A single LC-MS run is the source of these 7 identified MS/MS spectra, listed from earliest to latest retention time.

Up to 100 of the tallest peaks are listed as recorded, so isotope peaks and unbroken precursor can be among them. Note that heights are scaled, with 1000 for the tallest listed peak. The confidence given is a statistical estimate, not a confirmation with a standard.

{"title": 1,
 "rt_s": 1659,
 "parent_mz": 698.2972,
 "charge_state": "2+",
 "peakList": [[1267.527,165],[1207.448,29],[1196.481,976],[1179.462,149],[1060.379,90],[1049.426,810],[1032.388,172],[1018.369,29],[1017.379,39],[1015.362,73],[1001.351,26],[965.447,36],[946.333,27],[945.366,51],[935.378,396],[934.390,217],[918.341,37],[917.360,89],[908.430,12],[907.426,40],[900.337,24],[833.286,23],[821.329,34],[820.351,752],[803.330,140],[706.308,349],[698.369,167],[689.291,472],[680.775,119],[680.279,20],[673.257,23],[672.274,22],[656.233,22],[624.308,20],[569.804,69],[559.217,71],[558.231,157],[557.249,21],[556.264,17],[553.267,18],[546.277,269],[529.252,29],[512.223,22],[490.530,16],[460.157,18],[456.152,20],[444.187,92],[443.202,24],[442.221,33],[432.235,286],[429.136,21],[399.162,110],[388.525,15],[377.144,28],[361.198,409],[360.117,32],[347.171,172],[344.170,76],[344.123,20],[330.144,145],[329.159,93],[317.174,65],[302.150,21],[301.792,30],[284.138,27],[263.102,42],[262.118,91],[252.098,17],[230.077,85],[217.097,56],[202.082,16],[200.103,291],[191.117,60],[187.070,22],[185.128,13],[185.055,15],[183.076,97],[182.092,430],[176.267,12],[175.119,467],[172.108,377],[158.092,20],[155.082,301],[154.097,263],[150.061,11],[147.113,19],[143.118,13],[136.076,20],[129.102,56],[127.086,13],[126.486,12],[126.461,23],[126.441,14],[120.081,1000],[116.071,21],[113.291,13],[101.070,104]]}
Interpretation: QAFNN[Deamidated]NC[Carbamidomethyl]NAWR
Confidence: 98%
Competing matches: none close
Peak labels: 101.07 [a1], 120.08 [imm(F)], 158.09 [y1-NH3], 172.11 [a2], 175.12 [y1], 182.09 [b2-H2O], 183.08 [b2-NH3], 200.10 [b2], 202.08 [NN[Deamidated]-CO internal], 230.08 [NN[Deamidated] internal], 262.12 [FN internal], 329.16 [b3-H2O], 330.14 [b3-NH3], 344.17 [y2-NH3], 347.17 [b3], 361.20 [y2], 377.14 [FNN[Deamidated] internal], 432.24 [y3], 443.20 [b4-H2O], 444.19 [b4-NH3], 529.25 [y4-NH3], 546.28 [y4], 558.23 [b5-H2O], 559.22 [b5-NH3], 672.27 [b6-H2O], 673.26 [b6-NH3], 689.29 [precursor-H2O 2+], 706.31 [y5], 803.33 [y6-NH3], 820.35 [y6], 833.29 [b7-NH3], 935.38 [y7], 1017.38 [b9-H2O], 1018.37 [b9-NH3], 1032.39 [y8-NH3], 1049.43 [y8], 1179.46 [y9-NH3], 1196.48 [y9], 1267.53 [y10]

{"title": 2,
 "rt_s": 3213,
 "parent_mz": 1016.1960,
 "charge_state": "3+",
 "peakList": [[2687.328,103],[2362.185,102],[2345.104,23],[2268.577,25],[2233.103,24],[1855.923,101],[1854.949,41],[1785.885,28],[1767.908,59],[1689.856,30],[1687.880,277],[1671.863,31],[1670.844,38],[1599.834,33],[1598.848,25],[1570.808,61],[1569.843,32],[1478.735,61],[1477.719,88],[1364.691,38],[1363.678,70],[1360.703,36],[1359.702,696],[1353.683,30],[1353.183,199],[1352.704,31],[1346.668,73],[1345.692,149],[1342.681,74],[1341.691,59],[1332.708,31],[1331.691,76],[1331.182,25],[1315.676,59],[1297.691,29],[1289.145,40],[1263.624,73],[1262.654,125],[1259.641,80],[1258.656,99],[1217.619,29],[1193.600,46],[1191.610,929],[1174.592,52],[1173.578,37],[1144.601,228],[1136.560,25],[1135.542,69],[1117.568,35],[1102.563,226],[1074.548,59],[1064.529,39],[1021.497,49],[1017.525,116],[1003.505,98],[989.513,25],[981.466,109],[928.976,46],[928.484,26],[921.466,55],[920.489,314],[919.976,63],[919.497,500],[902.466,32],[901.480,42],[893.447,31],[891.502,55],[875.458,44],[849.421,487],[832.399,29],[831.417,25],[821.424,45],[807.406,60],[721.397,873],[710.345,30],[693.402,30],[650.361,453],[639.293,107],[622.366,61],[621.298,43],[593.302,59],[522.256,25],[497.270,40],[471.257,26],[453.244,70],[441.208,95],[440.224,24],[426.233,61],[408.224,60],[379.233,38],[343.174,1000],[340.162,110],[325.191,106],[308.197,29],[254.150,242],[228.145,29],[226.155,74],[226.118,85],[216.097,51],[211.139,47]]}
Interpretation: RADPPIAPTPQNTPLNTAPISSHAQQPGVA
Confidence: 99%
Competing matches: none close
Peak labels: 216.10 [NT internal], 226.12 [PQ internal], 228.15 [b2], 254.15 [PGV internal], 308.20 [PPI internal], 340.16 [PQN internal], 343.17 [b3], 379.23 [PPIA internal], 426.23 [NTPL internal], 440.22 [b4], 441.21 [TPQN internal], 471.26 [y5], 497.27 [PLNTA internal], 593.30 [PISSHA internal], 622.37 [a6], 650.36 [b6], 693.40 [a7], 721.40 [b7], 807.41 [y8], 891.50 [a9], 901.48 [b9-H2O], 902.47 [b9-NH3], 919.50 [b9], 919.98 [b18-NH3 2+], 928.48 [b18 2+], 981.47 [y10], 1064.53 [y21 2+], 1144.60 [b11], 1173.58 [y12-H2O], 1174.59 [y12-NH3], 1191.61 [y12], 1258.66 [b12], 1262.65 [y13], 1341.69 [b13-H2O], 1342.68 [b13-NH3], 1345.69 [y14-H2O], 1346.67 [y14-NH3], 1352.70 [b26 2+], 1359.70 [b13], 1360.70 [b13 13C], 1363.68 [y14], 1364.69 [y14 13C], 1477.72 [y15], 1478.74 [y15 13C], 1569.84 [b15], 1670.84 [y17-NH3], 1687.88 [y17], 1767.91 [b17-NH3], 2687.33 [b26-NH3]

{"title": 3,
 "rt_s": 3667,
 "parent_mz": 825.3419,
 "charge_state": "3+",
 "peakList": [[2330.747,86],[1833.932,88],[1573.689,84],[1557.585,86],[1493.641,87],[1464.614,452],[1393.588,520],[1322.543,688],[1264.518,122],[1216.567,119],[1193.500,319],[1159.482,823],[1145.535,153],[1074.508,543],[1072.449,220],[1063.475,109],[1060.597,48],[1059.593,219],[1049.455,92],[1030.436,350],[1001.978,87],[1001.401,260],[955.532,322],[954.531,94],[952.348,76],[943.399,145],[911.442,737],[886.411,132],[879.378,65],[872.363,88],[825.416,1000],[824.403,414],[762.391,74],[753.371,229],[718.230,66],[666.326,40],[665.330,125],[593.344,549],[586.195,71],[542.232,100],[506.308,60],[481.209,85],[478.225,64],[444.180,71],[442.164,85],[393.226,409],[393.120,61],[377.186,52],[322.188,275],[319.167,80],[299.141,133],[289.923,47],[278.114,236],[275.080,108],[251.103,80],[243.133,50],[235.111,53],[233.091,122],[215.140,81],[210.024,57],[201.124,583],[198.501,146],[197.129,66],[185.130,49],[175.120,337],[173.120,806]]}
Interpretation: SLYNC[Carbamidomethyl]DEQAAYSAC[Glutathione]SLAFR
Confidence: 90%
Competing matches: none close
Peak labels: 175.12 [y1], 185.13 [LA internal], 201.12 [b2], 233.09 [YS-H2O internal], 251.10 [YS internal], 275.08 [NC[Carbamidomethyl] internal], 278.11 [YN internal], 322.19 [y2], 393.23 [y3], 478.23 [b4], 506.31 [y4], 593.34 [y5], 1001.40 [y6], 1072.45 [y7], 1159.48 [y8], 1322.54 [y9], 1393.59 [y10], 1464.61 [y11]

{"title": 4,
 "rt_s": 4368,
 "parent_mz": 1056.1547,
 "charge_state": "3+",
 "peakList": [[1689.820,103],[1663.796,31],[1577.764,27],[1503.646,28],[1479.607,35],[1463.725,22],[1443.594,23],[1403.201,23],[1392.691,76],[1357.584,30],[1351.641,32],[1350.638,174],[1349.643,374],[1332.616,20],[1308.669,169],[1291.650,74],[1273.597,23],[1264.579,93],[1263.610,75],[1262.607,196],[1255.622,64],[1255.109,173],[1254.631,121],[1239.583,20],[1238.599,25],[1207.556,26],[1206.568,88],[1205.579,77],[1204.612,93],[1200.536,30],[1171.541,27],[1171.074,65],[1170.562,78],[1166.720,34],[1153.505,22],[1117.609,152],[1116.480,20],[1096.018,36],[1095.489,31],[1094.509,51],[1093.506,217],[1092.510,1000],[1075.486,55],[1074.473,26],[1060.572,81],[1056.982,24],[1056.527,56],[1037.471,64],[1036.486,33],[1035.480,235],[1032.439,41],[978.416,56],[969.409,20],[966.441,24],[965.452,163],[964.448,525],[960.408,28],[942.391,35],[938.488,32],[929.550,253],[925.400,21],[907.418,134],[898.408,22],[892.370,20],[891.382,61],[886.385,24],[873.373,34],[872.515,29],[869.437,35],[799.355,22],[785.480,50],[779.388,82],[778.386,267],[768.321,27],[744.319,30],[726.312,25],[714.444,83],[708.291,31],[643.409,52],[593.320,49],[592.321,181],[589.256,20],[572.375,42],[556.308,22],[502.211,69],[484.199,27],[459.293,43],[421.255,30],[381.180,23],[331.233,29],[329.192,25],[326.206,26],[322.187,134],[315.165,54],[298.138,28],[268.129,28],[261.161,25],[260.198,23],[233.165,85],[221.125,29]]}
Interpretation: LFPSTSSSTGGEM[Oxidation]GFSGGISGIGAGEGEGNVFR picked at isotope +1
Confidence: 90%
Competing matches: none close
Peak labels: 233.17 [a2], 261.16 [b2], 315.17 [SGGI internal], 322.19 [y2], 381.18 [y7-NH3 2+], 421.26 [y3], 592.32 [y5], 593.32 [y5 13C], 778.39 [y7], 779.39 [y7 13C], 907.42 [y8], 964.45 [y9], 965.45 [y9 13C], 1035.48 [y10], 1036.49 [y10 13C], 1075.49 [y11-NH3], 1092.51 [y11], 1093.51 [y11 13C], 1094.51 [y11 13C2], 1171.54 [y25-NH3 2+], 1205.58 [y12], 1262.61 [y13], 1263.61 [y13 13C], 1332.62 [y14-NH3], 1349.64 [y14], 1350.64 [y14 13C], 1351.64 [y14 13C2], 1663.80 [y18]

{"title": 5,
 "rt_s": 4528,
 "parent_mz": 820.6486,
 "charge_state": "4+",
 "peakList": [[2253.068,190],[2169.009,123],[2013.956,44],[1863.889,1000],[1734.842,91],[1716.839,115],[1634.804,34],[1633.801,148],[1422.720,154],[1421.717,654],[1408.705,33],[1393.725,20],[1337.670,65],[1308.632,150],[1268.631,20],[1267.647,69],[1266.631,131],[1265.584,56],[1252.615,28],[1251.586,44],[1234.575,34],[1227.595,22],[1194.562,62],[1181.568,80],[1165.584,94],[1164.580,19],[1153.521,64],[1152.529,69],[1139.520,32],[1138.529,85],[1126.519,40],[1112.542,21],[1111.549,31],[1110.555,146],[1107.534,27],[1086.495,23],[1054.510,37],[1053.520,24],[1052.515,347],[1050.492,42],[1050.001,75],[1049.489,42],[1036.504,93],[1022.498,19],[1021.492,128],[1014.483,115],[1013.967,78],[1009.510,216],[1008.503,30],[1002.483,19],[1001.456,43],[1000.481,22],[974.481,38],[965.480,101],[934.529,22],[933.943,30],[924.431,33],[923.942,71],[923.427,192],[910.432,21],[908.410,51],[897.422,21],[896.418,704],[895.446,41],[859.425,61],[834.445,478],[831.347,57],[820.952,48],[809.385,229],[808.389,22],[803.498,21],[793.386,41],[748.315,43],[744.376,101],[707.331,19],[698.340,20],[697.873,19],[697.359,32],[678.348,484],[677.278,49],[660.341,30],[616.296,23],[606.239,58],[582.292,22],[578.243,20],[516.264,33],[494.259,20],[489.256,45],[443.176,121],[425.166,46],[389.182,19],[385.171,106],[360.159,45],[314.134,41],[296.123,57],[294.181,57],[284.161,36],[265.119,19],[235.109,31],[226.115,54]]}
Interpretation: LMDIDQEHLGIPDTEYAATISMPSAEFKR picked at isotope +1
Confidence: 90%
Competing matches: none close
Peak labels: 360.16 [b3], 660.34 [y12-H2O 2+], 834.45 [y7], 965.48 [y8], 1052.52 [y9], 1053.52 [y9 13C], 1152.53 [b10], 1165.58 [y10], 1266.63 [y11], 1337.67 [y12], 1408.71 [y13], 2013.96 [y18]

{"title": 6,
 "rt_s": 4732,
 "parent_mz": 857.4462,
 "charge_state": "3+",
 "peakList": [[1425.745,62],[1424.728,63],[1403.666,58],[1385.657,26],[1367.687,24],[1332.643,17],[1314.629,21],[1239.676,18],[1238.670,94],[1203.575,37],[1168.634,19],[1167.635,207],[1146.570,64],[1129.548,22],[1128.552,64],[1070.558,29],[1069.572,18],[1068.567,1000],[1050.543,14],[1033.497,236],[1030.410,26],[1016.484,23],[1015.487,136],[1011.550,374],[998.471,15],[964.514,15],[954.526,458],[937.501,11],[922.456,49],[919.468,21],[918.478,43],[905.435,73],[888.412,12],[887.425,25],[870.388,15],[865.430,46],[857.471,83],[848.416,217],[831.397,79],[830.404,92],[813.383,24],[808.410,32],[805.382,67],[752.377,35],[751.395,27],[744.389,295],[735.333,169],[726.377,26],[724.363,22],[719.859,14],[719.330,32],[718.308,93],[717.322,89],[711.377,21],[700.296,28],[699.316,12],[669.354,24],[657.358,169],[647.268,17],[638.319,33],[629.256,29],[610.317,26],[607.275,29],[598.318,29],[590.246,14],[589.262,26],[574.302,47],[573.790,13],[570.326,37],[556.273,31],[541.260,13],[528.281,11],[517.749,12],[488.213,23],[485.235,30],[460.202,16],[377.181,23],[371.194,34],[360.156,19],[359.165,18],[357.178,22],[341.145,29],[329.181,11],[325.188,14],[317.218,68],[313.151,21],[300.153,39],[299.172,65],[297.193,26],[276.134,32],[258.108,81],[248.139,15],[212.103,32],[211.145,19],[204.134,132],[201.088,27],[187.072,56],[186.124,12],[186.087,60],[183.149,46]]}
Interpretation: QFTETGAIGQIGEAVGGPLSSD[Dehydrated]GVIGK
Confidence: 85%
Competing matches: none close
Peak labels: 183.15 [PL-CO internal], 186.09 [GQ internal], 186.12 [y2-H2O], 187.07 [GE internal], 201.09 [EA internal], 204.13 [y2], 211.15 [PL internal], 212.10 [GGP internal], 248.14 [a2], 258.11 [GEA internal], 276.13 [b2], 299.17 [IGQ internal], 300.15 [IGE internal], 317.22 [y3], 325.19 [GGPL internal], 329.18 [y7 2+], 341.15 [SD[Dehydrated]GV internal], 357.18 [GEAV internal], 359.17 [b3-H2O], 360.16 [b3-NH3], 371.19 [IGEA internal], 377.18 [b3], 488.21 [b4-H2O], 570.33 [y6], 589.26 [b5-H2O], 590.25 [b5-NH3], 607.28 [b5], 647.27 [b6-NH3], 657.36 [y7], 717.32 [b7-H2O], 718.31 [b7-NH3], 726.38 [y8-H2O], 735.33 [b7], 744.39 [y8], 830.40 [b8-H2O], 831.40 [b8-NH3], 848.42 [b8], 887.43 [b9-H2O], 888.41 [b9-NH3], 905.44 [b9], 937.50 [y10-NH3], 954.53 [y10], 1011.55 [y11], 1015.49 [b10-H2O], 1016.48 [b10-H2O 13C], 1033.50 [b10], 1050.54 [y12-H2O], 1068.57 [y12], 1069.57 [y12 13C], 1128.55 [b11-H2O], 1129.55 [b11-H2O 13C], 1146.57 [b11], 1167.64 [y13], 1168.63 [y13 13C], 1238.67 [y14], 1239.68 [y14 13C], 1314.63 [b13-H2O], 1332.64 [b13], 1385.66 [b14-H2O], 1403.67 [b14], 1424.73 [y16]

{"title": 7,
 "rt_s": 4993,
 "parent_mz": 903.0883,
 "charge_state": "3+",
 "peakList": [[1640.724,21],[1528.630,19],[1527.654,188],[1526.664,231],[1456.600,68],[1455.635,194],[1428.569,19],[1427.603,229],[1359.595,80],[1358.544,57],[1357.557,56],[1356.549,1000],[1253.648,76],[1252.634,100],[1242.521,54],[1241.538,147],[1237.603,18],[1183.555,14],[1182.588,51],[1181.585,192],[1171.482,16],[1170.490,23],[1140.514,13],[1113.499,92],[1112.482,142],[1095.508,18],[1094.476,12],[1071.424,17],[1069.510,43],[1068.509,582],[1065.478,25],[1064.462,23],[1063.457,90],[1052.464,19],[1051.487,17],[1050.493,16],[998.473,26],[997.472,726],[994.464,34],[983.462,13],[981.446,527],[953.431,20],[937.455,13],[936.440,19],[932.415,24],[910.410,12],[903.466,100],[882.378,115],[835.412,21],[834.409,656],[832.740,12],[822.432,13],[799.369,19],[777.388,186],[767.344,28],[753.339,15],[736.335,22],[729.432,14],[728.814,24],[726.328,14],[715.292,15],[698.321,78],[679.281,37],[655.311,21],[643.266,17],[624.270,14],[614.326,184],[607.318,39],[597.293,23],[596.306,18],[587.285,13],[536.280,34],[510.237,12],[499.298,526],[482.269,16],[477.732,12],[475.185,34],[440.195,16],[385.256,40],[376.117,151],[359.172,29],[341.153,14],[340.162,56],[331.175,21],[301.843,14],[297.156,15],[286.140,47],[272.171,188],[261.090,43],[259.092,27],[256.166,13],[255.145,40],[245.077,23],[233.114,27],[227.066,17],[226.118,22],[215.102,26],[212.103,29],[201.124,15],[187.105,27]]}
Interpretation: ADVLHAC[Carbamidomethyl]DVMEDVAIAYGYN[Deamidated]NLPR
Confidence: 98%
Competing matches: none close
Peak labels: 215.10 [DV internal], 227.07 [ED-H2O internal], 245.08 [ED internal], 255.15 [y2-NH3], 256.17 [AIA internal], 261.09 [ME internal], 272.17 [y2], 286.14 [b3], 376.12 [MED internal], 385.26 [y3], 475.19 [DVME internal], 482.27 [y4-NH3], 499.30 [y4], 536.28 [b5], 597.29 [y5-NH3], 607.32 [b6], 614.33 [y5], 767.34 [b7], 777.39 [y6], 834.41 [y7], 835.41 [y7 13C], 882.38 [b8], 981.45 [b9], 997.47 [y8], 998.47 [y8 13C], 1051.49 [y9-NH3], 1068.51 [y9], 1069.51 [y9 13C], 1094.48 [b10-H2O], 1112.48 [b10], 1181.59 [y10], 1182.59 [y10 13C], 1241.54 [b11], 1252.63 [y11], 1356.55 [b12], 1357.56 [b12 13C], 1455.64 [b13], 1526.66 [b14]

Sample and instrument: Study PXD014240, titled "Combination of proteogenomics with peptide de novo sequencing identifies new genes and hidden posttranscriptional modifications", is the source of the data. Species sampled: Sordaria macrospora. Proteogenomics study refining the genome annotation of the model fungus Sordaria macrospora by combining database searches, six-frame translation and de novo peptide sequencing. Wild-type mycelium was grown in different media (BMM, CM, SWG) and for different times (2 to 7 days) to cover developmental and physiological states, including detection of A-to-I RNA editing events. Experimental condition: strain: R19027 (wild type); genotype: wild type; genome: PRJNA391581; material: mycelium; time: 7 days; medium: BMM liquid medium; method: trypsin digestion, pH 8. The peptides come from proteins digested with trypsin.